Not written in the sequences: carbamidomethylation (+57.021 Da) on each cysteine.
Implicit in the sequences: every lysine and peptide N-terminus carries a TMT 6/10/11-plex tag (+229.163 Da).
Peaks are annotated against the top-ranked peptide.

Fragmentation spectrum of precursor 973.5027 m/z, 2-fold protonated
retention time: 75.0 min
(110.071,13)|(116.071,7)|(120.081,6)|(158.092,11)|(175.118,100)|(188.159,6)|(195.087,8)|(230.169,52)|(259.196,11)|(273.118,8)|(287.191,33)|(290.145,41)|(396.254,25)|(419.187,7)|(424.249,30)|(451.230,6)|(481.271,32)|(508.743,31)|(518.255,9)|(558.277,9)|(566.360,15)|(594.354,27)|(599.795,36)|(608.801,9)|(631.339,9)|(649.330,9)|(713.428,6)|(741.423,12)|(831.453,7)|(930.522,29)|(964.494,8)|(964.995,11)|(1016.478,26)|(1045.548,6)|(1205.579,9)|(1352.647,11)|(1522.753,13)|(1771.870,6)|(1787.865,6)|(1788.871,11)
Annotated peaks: immonium H (110.071), immonium F (120.081), y(1)-NH3 (158.092), y(1) (175.118), int HG (195.087), tag ion (230.169), a(1) (259.196), y(2)-NH3 (273.118), b(1) (287.191), y(2) (290.145), a(2) (396.254), y(3) (419.187), b(2) (424.249), b(3) (481.271), b(7)++ (508.743), y(4) (518.255), b(8)++ (558.277), a(4) (566.360), b(4) (594.354), b(9)-H2O++ (599.795), b(9)++ (608.801), y(5) (631.339), b(10)-H2O++ (649.330), a(5) (713.428), b(5) (741.423), y(7) (831.453), y(8) (930.522), precursor-H2O++ (964.494), precursor-NH3++ (964.995), b(7) (1016.478), y(9) (1045.548), y(10) (1205.579), y(11) (1352.647), y(13) (1522.753), b(14) (1771.870)
Potential peptides:
1. GHGLFCDVTVIVEDR, probability 99%
PTMs: only the fixed ones
Mass error: -1.1 ppm
Bond coverage: 14 of 14
Protein match: Transcriptional regulator Kaiso (Zbtb33, Q8BN78)
Residues: 27-41
Precursor neutral mass: 1944.991 Da

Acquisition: The sample comes from Mus musculus. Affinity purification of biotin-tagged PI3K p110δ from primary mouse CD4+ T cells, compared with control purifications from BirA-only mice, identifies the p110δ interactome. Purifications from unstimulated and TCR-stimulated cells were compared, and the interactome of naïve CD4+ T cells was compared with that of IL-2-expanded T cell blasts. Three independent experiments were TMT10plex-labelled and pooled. Sample details: material: CD4+ T cell blasts; extract: streptavidin affinity purification; mixed: p110δ-AviTag vs control pull-down, unstimulated vs TCR-stimulated. The digesting enzyme was trypsin. Tandem mass spectra were obtained on Q Exactive Plus by means of HCD fragmentation.